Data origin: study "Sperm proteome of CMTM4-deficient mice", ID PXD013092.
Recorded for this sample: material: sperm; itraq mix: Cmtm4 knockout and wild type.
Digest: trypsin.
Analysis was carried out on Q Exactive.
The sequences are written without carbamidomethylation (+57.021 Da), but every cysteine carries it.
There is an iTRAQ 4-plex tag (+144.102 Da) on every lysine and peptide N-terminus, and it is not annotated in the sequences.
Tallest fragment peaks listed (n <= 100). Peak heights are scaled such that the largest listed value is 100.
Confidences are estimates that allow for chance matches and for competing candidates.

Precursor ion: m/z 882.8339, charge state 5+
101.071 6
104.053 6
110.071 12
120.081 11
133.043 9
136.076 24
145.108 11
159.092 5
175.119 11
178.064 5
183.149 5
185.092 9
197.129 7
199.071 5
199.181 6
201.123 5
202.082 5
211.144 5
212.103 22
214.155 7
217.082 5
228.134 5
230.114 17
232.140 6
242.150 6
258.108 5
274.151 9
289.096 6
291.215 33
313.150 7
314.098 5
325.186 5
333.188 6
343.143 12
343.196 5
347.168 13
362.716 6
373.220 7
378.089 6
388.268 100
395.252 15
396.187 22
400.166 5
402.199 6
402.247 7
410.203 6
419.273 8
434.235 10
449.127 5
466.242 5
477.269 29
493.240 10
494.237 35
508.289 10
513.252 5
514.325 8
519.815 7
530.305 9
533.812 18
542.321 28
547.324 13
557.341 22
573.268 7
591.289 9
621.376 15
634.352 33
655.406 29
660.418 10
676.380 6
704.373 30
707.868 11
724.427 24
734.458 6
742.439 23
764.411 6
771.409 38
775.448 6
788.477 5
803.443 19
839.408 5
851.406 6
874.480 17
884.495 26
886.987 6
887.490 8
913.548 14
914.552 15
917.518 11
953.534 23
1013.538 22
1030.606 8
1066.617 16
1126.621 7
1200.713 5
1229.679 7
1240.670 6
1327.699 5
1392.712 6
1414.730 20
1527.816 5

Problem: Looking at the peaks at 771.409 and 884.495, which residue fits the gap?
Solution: gap=113.086; residue=leucine or isoleucine (L/I); residue mass=113.084

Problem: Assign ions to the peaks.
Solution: imm. Q 101.071, imm. M 104.053, imm. H 110.071, imm. F 120.081, imm. C(cam) 133.043, imm. Y 136.076, cleaved tag 145.108, y1 175.119, int(SP) 185.092, int(DT-18) 199.071, int(IS) 201.123, int(SN) 202.082, int(PN) 212.103, int(QL-28) 214.155, int(DT) 217.082, int(NI) 228.134, int(TQ) 230.114, y2 232.140, int(QL) 242.150, int(AAD) 258.108, int(CGA) 289.096, int(PNI) 325.186, y3 333.188, int(TQL) 343.196, b5-18^2 362.716, int(CCG) 378.089, b2 395.252, int(ISSN) 402.199, y4 434.235, int(CCGA) 449.127, b7^2 477.269, a3 514.325, b8^2 533.812, b3 542.321, y5 547.324, y6 634.352, b4 655.406, y13^2 707.868, b5-18 724.427, b5 742.439, y14^2 764.411, y7 771.409, b13^2 839.408, y8 884.495, b7 953.534, y9 1013.538, b8 1066.617, y10 1126.621, b9 1229.679, y11 1240.670, y12 1327.699, y13 1414.730, y14 1527.816

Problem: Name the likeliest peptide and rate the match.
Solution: IHFISPNIYCCGAGTAADTDMTTQLISSNLELHSLTTGR (99%)